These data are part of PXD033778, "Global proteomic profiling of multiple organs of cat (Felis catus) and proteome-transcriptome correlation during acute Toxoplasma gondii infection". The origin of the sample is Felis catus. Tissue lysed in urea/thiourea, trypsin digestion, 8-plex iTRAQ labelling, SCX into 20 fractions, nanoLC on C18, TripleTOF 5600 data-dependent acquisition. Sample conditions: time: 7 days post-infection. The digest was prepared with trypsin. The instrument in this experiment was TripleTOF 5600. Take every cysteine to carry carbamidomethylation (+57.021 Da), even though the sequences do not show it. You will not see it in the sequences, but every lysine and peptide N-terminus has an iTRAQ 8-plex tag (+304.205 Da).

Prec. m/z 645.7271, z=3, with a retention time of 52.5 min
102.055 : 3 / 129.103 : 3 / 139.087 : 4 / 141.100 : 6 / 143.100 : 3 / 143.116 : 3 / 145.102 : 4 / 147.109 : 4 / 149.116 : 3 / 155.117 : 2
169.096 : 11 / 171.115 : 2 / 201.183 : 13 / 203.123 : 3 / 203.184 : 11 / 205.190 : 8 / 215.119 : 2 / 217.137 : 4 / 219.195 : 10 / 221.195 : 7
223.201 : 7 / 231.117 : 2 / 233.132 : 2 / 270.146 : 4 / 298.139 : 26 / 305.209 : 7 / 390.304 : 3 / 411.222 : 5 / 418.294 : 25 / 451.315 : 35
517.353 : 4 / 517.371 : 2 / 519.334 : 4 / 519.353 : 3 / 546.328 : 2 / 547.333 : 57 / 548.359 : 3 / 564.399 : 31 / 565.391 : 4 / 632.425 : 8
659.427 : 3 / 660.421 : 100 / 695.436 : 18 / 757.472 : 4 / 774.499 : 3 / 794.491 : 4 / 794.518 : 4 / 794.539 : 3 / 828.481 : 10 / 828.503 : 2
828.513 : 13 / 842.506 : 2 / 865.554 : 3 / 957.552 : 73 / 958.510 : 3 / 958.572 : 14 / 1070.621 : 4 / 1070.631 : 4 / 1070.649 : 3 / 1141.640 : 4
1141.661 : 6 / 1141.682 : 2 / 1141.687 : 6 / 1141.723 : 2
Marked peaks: 451.315 -> y1 +K; 564.399 -> y2 +L; 695.436 -> y3 +M; 794.518 -> y4 +V; 865.554 -> y5 +A; 418.294 -> b1 +L; 547.333 -> b2 +E; 660.421 -> b3 +I; 757.472 -> b4 +P; 828.513 -> b5 +A; 957.552 -> b6 +E; 1070.631 -> b7 +L; 1141.682 -> b8 +A; 390.304 -> a1; 519.334 -> a2; 632.425 -> a3; 141.100 -> internal PA-CO; 169.096 -> internal PA; 231.117 -> internal VM; 298.139 -> internal PAE; 411.222 -> internal EIPA; 102.055 -> immonium E; 305.209 -> whole tag
Call: LEIPAELAVMLK (very strong)
PTMs: only the fixed ones | Chemical formula: C75[13C]14H155N19[15N]2O23S | Calculated monoisotopic mass: 1934.1736 Da | Error: -7.3 ppm | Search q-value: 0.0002 | Protein: Myosin motor domain-containing protein (SPEG, A0ABI8AMH1) | Location: 1343-1354 | Neutral mass: 1934.159 Da